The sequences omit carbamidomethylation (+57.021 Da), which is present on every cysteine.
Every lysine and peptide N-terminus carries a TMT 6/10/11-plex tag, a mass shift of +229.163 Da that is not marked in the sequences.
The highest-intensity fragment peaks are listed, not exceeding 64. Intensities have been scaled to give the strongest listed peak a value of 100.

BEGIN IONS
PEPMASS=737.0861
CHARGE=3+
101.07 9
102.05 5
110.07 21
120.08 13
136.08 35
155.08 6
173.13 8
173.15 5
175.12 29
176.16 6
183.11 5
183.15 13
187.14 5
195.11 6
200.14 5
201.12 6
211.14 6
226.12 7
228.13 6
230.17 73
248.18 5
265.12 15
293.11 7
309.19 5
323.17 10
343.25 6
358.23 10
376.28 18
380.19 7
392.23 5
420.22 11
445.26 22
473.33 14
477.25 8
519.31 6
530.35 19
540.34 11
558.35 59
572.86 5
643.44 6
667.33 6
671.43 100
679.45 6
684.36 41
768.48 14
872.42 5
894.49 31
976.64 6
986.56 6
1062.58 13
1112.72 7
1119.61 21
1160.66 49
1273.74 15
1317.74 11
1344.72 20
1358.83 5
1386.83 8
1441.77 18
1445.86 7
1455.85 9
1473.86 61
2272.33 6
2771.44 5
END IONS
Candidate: QSILPPPQGPAPIPFQHR
Match probability: 99%
Chemical formula: C100[13C]4H162N27[15N]O25
Precursor error: -0.3 ppm
Order not fixed by the main ion series: P7-Q8, P10-A11, P12-I13, P14-H17
Peak labels: 101.07 [Imm-Q]; 110.07 [Imm-H]; 120.08 [Imm-F]; 155.08 [int. GP]; 173.13 [int. SI-CO]; 175.12 [y1]; 183.11 [int. SI-H2O]; 183.15 [int. LP-CO]; 195.11 [int. PP]; 201.12 [int. SI]; 211.14 [int. LP]; 226.12 [int. PQ]; 230.17 [cleaved tag]; 323.17 [int. PPQ]; 358.23 [b1]; 380.19 [int. PPQG]; 420.22 [int. PPPQ]; 445.26 [b2]; 477.25 [int. PPPQG]; 530.35 [a3]; 540.34 [b3-H2O]; 558.35 [b3]; 643.44 [a4]; 667.33 [y5-NH3]; 671.43 [b4]; 684.36 [y5]; 768.48 [b5]; 894.49 [y7]; 1062.58 [y9]; 1119.61 [y10]; 1344.72 [y12]; 1441.77 [y13]

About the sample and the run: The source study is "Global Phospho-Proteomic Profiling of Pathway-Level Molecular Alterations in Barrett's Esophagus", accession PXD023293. The sample was obtained from Homo sapiens. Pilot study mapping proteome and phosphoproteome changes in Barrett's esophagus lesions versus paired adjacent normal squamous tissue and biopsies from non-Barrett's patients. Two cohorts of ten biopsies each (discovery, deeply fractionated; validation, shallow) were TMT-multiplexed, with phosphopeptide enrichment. Conditions of this sample: material: esophageal biopsy; multiplexed: Barrett's esophagus, paired adjacent normal and non-Barrett's control biopsies. Peptides were generated by digestion with trypsin. The mass spectrometer was Q Exactive HF-X. The software merged each recognised isotope cluster into one peak at charge 1.